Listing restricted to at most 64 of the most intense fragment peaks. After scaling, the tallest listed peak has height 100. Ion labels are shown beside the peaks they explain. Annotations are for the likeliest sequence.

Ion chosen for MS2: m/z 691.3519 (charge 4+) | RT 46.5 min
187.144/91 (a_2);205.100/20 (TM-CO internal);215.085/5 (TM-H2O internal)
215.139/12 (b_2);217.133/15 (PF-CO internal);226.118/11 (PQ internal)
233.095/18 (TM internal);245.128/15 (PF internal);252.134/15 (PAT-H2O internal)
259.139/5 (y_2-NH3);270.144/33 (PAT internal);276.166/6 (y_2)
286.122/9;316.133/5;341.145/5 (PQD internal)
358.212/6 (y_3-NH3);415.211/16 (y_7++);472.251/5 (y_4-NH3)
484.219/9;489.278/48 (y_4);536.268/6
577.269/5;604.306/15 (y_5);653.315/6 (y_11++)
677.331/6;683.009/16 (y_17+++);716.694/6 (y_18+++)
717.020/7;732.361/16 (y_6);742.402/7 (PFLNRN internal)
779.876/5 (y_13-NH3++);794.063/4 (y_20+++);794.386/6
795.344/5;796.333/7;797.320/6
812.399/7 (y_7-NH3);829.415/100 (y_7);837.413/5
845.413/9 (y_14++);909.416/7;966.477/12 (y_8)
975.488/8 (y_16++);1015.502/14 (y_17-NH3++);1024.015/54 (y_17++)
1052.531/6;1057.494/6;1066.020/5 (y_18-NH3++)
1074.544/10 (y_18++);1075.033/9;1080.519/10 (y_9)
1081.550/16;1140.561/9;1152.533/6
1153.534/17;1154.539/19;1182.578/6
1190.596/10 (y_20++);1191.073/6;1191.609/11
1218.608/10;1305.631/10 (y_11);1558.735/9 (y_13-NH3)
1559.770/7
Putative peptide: TLPATMTPFLNRNPQNHPQDNVTR
Confidence: 99%
Molecular formula: C118H188N38O37S
Calculated mass: 2761.3718 Da
Precursor mass error: +2.4 ppm
Matched intensity: 76%
Bonds covered: 14 of 23
Residues whose order the peaks leave open: T1-L2, P3-A4, T5-M6, F9-L10, N11-N13, P14-Q15, N21-V22, T23-R24

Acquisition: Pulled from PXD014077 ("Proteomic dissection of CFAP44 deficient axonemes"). The sample analysed here came from Leishmania mexicana MHOM/GT/2001/U1103. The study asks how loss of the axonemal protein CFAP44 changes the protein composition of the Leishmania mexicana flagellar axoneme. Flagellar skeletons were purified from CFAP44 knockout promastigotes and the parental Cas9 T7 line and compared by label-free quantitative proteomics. Experimental condition: strain: MHOM/GT/2001/U1103 Cas9 T7; material: flagellar skeletons (axonemes) of promastigotes; genotype: parental (Cas9 T7); extract: detergent- and salt-insoluble flagellar skeleton fraction. Proteins were proteolysed with trypsin. Acquisition: HCD on Q Exactive.